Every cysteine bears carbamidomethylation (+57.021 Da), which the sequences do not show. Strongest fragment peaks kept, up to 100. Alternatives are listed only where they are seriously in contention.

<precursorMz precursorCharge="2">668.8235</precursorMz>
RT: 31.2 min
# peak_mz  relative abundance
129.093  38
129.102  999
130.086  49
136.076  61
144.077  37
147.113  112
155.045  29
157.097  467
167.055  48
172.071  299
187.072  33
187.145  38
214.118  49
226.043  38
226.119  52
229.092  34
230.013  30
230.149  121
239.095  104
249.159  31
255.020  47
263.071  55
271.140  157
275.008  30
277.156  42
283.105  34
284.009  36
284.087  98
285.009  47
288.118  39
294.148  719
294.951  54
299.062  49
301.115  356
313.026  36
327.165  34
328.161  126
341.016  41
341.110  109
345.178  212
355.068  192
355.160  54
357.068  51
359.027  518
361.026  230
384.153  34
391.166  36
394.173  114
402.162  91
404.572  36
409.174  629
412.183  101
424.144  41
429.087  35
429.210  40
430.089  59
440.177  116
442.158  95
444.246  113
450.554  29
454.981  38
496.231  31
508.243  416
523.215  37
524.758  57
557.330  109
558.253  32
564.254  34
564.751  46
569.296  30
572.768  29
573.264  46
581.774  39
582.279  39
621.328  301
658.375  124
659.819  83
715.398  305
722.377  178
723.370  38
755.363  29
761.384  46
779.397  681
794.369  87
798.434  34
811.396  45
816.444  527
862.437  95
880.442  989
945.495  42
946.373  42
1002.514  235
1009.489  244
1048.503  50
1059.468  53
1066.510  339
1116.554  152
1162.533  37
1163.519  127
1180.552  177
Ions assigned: {"a2": 129.102, "y1-NH3": 130.086, "int NG-CO": 144.077, "y1": 147.113, "b2": 157.097, "int NG": 172.071, "int GE": 187.072, "int VN": 214.118, "y2-CH4SO": 230.149, "int DM[+15.9949]": 263.071, "b3": 271.140, "int NGE-H2O": 283.105, "int GET": 288.118, "y2": 294.148, "int NGE": 301.115, "b4": 328.161, "y3-CH4SO": 345.178, "y3-H2O": 391.166, "int NGET": 402.162, "y3": 409.174, "b5-NH3": 440.177, "y4-CH4SO": 444.246, "y4": 508.243, "y10-H2O++": 524.758, "y5-CH4SO": 557.330, "b6": 558.253, "y11-H2O++": 581.774, "y11-H2O++ 13C": 582.279, "y5": 621.328, "y6-CH4SO": 658.375, "parent-H2O++": 659.819, "y7-CH4SO": 715.398, "y6": 722.377, "y7-H2O": 761.384, "y7": 779.397, "b9-H2O": 811.396, "y8-CH4SO": 816.444, "y8-H2O": 862.437, "y8": 880.442, "y10-CH4SO": 1002.514, "y9": 1009.489, "y10-H2O": 1048.503, "y10": 1066.510, "y11-CH4SO": 1116.554, "y11-H2O": 1162.533, "y11-NH3": 1163.519, "y11": 1180.552}
Candidates:
1. GVNGETGTLVDM[+15.9949]K (0.99)
PTMs: oxidation on M12
Elemental formula: C54H93N15O22S
From protein: T-complex protein 1 subunit gamma (CCT3, P49368)
Residues: 479-491
Taxon: Homo sapiens

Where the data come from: Source species: Homo sapiens. The method of fragmentation was HCD.